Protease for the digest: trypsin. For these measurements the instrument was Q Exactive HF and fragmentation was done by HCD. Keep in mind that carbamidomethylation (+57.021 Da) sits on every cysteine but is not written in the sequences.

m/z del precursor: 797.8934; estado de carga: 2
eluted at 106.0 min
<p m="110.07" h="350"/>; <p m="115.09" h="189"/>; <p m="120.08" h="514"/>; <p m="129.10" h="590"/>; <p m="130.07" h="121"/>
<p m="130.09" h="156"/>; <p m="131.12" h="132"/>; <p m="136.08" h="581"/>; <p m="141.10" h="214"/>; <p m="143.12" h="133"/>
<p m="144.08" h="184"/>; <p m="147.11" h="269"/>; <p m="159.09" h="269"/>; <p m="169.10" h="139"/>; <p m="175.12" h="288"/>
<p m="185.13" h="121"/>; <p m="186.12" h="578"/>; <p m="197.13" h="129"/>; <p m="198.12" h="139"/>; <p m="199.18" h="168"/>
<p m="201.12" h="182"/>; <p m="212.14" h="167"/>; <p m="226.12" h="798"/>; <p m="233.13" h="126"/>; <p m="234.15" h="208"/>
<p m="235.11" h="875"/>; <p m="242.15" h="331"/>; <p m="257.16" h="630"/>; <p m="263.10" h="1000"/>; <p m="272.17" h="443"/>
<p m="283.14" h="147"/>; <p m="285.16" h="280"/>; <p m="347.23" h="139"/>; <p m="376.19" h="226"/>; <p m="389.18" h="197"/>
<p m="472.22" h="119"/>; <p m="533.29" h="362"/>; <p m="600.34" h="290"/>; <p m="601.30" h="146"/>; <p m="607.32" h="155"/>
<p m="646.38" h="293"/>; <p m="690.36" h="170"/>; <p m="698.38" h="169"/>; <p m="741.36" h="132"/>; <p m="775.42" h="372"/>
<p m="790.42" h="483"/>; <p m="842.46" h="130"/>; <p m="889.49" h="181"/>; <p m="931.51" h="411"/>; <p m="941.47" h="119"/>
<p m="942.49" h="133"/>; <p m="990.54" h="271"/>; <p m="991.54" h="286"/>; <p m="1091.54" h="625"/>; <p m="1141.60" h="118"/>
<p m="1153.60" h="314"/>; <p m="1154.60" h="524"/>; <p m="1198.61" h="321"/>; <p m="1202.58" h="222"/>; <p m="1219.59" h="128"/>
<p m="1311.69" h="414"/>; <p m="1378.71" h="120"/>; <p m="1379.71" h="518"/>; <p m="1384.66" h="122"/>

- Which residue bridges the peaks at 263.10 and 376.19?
  For a gap of 113.09, the match is leucine or isoleucine (L/I), with residue mass 113.08.

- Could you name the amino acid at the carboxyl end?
  It is lysine (K).

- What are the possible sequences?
  DFLQCGVELGELSK - firm, 99%

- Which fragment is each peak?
  Imm-F (120.08) | y1-H2O (129.10) | y1-NH3 (130.09) | y1 (147.11) | y2 (234.15) | a2 (235.11) | b2 (263.10) | y3 (347.23) | b3 (376.19) | y5 (533.29) | y11-H2O++ (601.30) | y6 (646.38) | y7 (775.42) | y9 (931.51) | y10 (1091.54) | y11-NH3 (1202.58) | y11 (1219.59)

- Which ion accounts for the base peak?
  The peak at m/z 263.10 comes from b2, that is, the first 2 residues (DF), charge 1+.

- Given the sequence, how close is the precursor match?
  The theoretical value, m/z 797.8927, yields a relative error of +0.9 ppm.

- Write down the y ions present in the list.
  y1, y2, y3, y5, y6, y7, y9, y10 and y11.